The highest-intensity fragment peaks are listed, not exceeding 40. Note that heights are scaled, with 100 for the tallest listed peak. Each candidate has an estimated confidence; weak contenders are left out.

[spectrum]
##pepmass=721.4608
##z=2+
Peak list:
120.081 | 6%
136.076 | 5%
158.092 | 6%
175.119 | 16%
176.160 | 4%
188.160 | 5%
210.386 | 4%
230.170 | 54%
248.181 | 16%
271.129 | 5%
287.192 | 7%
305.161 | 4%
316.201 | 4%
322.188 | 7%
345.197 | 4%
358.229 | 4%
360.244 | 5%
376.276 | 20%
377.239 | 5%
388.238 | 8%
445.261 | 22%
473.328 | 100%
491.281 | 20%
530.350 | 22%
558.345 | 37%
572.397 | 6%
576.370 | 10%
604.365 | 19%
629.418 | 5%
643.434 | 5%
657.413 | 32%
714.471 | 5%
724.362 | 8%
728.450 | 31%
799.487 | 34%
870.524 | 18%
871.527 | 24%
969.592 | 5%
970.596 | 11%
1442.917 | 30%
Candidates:
1. [TMT6plex]-GTGIVAAAVPK[TMT6plex] | very high, 99%
Molecular formula: C60[13C]8H118N14[15N]2O17
Calculated monoisotopic mass: 1440.9070 Da
Explained intensity: 66%
Order taken from the database: none
Peak assignments: 473.33: y2; 230.17: whole tag; 558.35: b4; 799.49: b7; 657.41: b5; 728.45: b6; 445.26: b3; 530.35: a4; 376.28: y1; 870.52: b8; 388.24: b2; 287.19: b1; 572.40: y3; 629.42: a5; 643.43: y4; 969.59: b9; 360.24: a2; 714.47: y5

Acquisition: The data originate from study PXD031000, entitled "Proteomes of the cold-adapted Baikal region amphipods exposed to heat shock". Sample details: organism: Eulimnogammarus cyaneus; material: whole body; mixed conditions: heat shock (24.6 °C, 24 h), control 6 °C before and after exposition, pooled reference. Proteolytic enzyme: trypsin. Instrument: Q Exactive. The peak lists were processed by MaxQuant, which moves fragments of known charge to their 1+ m/z.